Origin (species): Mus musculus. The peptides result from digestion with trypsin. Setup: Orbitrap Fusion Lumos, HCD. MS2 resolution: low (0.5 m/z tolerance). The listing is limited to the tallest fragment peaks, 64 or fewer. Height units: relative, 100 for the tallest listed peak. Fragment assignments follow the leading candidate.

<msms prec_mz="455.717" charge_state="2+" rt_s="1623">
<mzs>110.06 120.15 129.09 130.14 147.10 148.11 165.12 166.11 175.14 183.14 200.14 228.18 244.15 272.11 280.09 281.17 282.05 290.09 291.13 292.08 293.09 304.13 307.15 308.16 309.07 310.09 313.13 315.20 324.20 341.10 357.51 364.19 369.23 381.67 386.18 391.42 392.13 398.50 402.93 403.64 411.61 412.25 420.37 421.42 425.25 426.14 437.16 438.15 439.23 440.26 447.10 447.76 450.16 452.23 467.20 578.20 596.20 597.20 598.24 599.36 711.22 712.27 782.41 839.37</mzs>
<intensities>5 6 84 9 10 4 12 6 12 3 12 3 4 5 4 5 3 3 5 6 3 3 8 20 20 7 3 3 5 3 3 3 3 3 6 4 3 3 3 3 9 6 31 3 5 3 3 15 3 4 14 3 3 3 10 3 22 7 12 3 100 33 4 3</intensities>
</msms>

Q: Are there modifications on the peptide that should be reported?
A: The answer is no.

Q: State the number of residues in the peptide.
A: Length: 7 residues.

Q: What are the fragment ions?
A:
y1 +R	175.14
y2 +E	304.13
y3 +Y	467.20
y4 +E	596.20
y5 +D	711.22
y6 +K	839.37
y6²⁺	420.37
b2 +AK	200.14
b3 +D	315.20
y3-NH3	450.16
y4-H2O	578.20
b2-NH3	183.14
y4 iso1	597.20
y5 iso1	712.27

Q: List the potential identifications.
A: AKDEYER
Confidence: high, 99%
Alternatives: none found

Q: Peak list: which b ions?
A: b2 and b3.

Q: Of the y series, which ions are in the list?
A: y1, y2, y3, y4, y5 and y6.

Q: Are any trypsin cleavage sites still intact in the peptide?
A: Number missed: 1, directly after K2.